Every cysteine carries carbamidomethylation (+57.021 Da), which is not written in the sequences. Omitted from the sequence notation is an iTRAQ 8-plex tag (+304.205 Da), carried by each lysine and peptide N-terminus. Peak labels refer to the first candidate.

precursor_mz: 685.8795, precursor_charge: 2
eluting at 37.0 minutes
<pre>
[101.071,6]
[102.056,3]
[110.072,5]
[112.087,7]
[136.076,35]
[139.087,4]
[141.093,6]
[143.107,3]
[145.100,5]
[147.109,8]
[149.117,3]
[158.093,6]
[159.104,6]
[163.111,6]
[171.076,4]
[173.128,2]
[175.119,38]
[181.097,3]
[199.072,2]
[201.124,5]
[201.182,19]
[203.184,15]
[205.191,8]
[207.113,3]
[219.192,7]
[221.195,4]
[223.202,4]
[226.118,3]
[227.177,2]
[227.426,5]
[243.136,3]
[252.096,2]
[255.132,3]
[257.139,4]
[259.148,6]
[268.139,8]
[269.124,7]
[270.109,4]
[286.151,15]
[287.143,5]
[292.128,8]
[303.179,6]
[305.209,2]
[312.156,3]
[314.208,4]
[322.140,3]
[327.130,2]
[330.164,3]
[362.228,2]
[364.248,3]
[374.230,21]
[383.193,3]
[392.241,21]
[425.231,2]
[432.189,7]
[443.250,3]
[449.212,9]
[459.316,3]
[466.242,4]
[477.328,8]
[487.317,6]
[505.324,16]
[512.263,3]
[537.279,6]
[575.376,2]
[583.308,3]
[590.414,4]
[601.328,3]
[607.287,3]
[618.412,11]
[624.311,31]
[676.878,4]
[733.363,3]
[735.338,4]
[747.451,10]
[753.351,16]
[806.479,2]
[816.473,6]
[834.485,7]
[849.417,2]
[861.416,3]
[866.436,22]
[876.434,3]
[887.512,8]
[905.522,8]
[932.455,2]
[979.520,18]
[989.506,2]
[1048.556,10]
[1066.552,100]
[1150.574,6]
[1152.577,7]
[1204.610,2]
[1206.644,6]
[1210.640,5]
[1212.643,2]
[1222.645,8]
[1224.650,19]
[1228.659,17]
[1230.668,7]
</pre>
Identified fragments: 175.119 = y1 +R, 303.179 = y2 +Q, 466.242 = y3 +Y, 537.279 = y4 +A, 624.311 = y5 +S, 753.351 = y6 +E, 866.436 = y7 +L, 979.520 = y8 +L, 392.241 = b1 +S, 505.324 = b2 +L, 618.412 = b3 +L, 747.451 = b4 +E, 834.485 = b5 +S, 905.522 = b6 +A, 158.093 = y1-NH3, 286.151 = y2-NH3, 449.212 = y3-NH3, 607.287 = y5-NH3, 735.338 = y6-H2O, 849.417 = y7-NH3, 487.317 = b2-H2O, 816.473 = b5-H2O, 887.512 = b6-H2O, 364.248 = a1, 477.328 = a2, 590.414 = a3, 676.878 = precursor-H2O++, 227.177 = internal LL, 292.128 = internal YQ, 312.156 = internal LES-H2O, 322.140 = internal SAY, 330.164 = internal LES, 443.250 = internal LLES, 101.071 = imm(Q), 102.056 = imm(E), 112.087 = imm(R-NH3), 136.076 = imm(Y)
Sequence: SLLESAYQR [99%]
Elemental formula: C53[13C]7H99N16[15N]O19; Mass error: -4.7 ppm; Matched intensity: 46%; Backbone bonds with an ion: 8 of 8; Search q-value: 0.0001; Neutral mass: 1369.744 Da

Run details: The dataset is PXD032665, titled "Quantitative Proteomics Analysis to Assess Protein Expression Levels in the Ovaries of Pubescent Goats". Taxonomy: Capra hircus. Experimental condition: strain: Anhui white goat; material: ovary; itraq mix: prepubertal and pubertal ovaries. Protease for the digest: trypsin. The data come from Q Exactive HF.